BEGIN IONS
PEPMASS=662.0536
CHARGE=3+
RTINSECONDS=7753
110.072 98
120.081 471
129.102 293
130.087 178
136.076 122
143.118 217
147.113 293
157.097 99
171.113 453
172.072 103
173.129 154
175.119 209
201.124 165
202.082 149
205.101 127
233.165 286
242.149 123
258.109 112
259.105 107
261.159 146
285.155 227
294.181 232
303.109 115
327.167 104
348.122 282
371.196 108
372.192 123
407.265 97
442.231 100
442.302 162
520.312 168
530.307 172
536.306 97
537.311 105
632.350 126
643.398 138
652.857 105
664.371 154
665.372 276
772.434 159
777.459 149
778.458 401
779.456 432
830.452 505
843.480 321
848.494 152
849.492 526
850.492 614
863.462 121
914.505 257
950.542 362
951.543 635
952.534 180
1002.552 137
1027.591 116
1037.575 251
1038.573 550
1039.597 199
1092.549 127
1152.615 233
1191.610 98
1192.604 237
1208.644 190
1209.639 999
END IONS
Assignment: MALTLHHVVLLQADPVVK
How sure: 0.65
Lower-ranked matches: STAVKALTGGIAHLFKQNK (0.10)
Observed mass: 1983.139 Da
Fragment ions for the leading candidate: y1-H2O at 129.102, y1 at 147.113, y1-NH3 at 130.087, b5 at 530.307, y4 at 442.302, y3^2 at 173.129, b9 at 1002.552, immonium H at 110.072
Another precursor seems to contribute: TMDFPTPAAAFR (2+, m/z 662.82): y1 at 175.119, b3 at 348.122, y6 at 632.350, y8 at 830.452, y10 at 1092.549

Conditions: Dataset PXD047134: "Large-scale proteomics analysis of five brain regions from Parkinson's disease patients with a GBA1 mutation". The origin of the sample is Homo sapiens. Tissue lysed in 5% SDS, S-Trap digestion with trypsin, nanoUPLC C18 (T3 HSS) 150 min gradient, Q Exactive HFX, data-dependent acquisition Top20. Sample conditions: material: brain tissue; clinical group: idiopathic Parkinson's disease. Proteolytic enzyme: trypsin. Fragmentation: HCD.